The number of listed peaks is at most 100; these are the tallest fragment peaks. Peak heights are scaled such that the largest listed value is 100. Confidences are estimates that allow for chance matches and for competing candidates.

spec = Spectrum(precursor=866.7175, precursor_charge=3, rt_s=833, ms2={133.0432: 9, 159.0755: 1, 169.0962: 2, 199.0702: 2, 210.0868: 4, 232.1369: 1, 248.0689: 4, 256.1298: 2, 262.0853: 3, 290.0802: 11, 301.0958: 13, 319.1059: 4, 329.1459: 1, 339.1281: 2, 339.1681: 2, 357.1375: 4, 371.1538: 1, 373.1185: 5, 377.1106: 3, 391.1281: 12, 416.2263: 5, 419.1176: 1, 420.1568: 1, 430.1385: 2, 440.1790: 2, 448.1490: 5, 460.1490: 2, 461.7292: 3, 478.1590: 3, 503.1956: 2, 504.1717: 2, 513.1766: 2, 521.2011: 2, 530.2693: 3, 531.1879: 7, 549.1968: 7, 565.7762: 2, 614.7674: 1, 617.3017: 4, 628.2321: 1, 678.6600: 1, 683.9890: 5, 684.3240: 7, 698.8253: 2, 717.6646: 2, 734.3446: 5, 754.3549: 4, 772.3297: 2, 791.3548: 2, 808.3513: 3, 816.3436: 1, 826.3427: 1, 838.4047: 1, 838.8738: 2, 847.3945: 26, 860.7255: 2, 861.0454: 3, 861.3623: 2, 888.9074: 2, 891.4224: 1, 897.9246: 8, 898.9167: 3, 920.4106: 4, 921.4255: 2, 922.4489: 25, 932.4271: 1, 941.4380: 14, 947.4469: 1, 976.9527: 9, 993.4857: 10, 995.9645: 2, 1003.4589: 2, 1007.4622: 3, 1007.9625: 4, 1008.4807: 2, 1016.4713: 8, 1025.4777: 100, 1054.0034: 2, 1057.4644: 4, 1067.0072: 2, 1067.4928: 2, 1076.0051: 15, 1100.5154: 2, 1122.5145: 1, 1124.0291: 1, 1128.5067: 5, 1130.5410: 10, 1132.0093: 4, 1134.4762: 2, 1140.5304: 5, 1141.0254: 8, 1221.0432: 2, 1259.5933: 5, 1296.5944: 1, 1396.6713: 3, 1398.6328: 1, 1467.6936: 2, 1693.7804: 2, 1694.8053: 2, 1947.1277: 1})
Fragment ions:
y2 +GR 232.1369
y4 +PS 416.2263
y5 +N 530.2693
y6 +S 617.3017
y7 +H 754.3549
y9 +PA 922.4489
y9^2 461.7292
y10 +A 993.4857
y11 +H 1130.5410
y11^2 565.7762
y12 +E 1259.5933
y13^2 +H 698.8253
y14 +A 1467.6936
y14^2 734.3446
y16 +PE 1693.7804
y16^2 847.3945
y17^2 +T 897.9246
y18^2 +S 941.4380
y19^2 +A 976.9527
y20^2 +P 1025.4777
y21^2 +T 1076.0051
y22^2 +E 1140.5304
b2 +AS 159.0755
b3 +C[Carbamidomethyl] 319.1059
b4 +E 448.1490
b5 +T 549.1968
y16-17^2 838.8738
y17-18^2 888.9074
y18-18^2 932.4271
y20-18^2 1016.4713
y21-18^2 1067.0072
y21-17^2 1067.4928
y22-17^2 1132.0093
b3-18 301.0958
b4-18 430.1385
b5-18 531.1879
b6-18 628.2321
a4 420.1568
a5 521.2011
prec-18^3 860.7255
prec-17^3 861.0454
internal-PA 169.0962
internal-SC[Carbamidomethyl] 248.0689
internal-PAS 256.1298
internal-C[Carbamidomethyl]E-28 262.0853
internal-C[Carbamidomethyl]E 290.0802
internal-C[Carbamidomethyl]ET-18 373.1185
internal-SC[Carbamidomethyl]E 377.1106
internal-C[Carbamidomethyl]ET 391.1281
internal-SC[Carbamidomethyl]ET 478.1590
immonium C(cam) 133.0432
y22^2 isotope 1141.0254
Possible identities:
1. ASC[Carbamidomethyl]ETPASTPEAHEHAPAHSNPSGR, probability 99%
Modifications: carbamidomethylation on C3
Precursor error: -0.3 ppm
Neutral mass: 2597.131 Da

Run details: Sample details: run type: standard. Frag. method: HCD. Sample: chemically synthesised peptides.